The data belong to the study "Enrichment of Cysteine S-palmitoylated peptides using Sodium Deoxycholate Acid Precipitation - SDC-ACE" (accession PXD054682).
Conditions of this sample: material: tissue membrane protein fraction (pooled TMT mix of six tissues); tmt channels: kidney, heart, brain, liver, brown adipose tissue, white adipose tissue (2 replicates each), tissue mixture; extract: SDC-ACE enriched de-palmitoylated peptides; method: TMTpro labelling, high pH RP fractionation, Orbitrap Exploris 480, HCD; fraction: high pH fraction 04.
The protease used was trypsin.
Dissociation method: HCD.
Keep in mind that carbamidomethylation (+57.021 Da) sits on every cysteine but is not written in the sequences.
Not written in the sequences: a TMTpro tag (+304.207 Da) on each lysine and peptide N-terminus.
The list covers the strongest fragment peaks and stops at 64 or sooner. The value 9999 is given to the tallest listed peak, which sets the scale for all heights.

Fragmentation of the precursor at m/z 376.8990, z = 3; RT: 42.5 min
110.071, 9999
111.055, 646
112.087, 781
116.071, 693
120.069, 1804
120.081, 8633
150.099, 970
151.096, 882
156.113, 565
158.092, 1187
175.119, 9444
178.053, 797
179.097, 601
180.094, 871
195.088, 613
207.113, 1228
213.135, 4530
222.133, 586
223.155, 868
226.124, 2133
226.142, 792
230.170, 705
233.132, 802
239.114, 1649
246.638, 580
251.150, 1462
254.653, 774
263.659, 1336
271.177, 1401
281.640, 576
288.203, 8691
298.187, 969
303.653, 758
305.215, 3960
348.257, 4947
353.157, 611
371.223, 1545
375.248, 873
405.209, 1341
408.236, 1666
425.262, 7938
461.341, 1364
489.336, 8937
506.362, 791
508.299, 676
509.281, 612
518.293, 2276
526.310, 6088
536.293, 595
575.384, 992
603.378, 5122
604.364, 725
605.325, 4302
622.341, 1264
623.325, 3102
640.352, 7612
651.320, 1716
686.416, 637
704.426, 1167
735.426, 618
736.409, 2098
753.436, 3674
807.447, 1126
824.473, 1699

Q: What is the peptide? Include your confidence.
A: ALNTHLR
How sure: 0.99

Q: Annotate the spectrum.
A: 110.071 (imm H), 175.119 (y_1), 489.336 (b_2), 288.203 (y_2), 425.262 (y_3), 640.352 (y_5), 526.310 (y_4), 603.378 (b_3), 348.257 (a_1), 213.135 (y_3^2), 305.215 (cleaved tag), 753.436 (y_6), 623.325 (y_5-NH3), 736.409 (y_6-NH3), 408.236 (y_3-NH3), 239.114 (internal TH), 371.223 (precursor-NH3^3), 251.150 (internal HL), 271.177 (y_2-NH3), 461.341 (a_2), 263.659 (y_4^2), 622.341 (y_5-H2O), 158.092 (y_1-NH3), 704.426 (b_4), 575.384 (a_3), 223.155 (internal HL-CO), 112.087 (imm R-NH3), 254.653 (y_4-H2O^2), 508.299 (y_4-H2O), 686.416 (b_4-H2O), 735.426 (y_6-H2O), 509.281 (y_4-NH3), 353.157 (internal NTH)